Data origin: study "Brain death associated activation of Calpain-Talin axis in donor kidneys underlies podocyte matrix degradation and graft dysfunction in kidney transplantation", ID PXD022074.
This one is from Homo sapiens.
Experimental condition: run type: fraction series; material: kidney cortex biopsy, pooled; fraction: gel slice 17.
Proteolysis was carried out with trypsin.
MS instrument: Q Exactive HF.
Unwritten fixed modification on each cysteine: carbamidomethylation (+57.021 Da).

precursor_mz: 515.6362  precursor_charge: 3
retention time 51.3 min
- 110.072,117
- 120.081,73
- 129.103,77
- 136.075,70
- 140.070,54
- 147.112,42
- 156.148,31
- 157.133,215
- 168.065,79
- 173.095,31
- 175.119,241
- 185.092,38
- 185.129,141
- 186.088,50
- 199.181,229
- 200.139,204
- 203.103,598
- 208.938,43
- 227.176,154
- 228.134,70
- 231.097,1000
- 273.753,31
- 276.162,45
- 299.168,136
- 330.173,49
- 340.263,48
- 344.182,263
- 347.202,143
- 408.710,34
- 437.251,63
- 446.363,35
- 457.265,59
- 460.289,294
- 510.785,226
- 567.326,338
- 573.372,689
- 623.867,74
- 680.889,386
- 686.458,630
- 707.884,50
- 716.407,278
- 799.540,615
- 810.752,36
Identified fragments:
175.119,y1
437.251,y7(2+)
510.785,y8(2+)
567.326,y9(2+)
623.867,y10(2+)
680.889,y11(2+)
716.407,y12(2+)
185.129,b2
299.168,b3
157.133,a2
120.081,F immonium
First choice: LANILFTQELARR
Reliability: confident
Monoisotopic mass: 1543.8835 Da
Precursor mass error: +2.1 ppm
Explained intensity: 27%
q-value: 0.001
Organism: Homo sapiens
Order not fixed by the main ion series: T7-R12
Likely also present: TEIIILATR (2+, m/z 515.32): b2 231.097, b3 344.182, y3 347.202, b4 457.265, y4 460.289, y5 573.372, y6 686.458, y7 799.540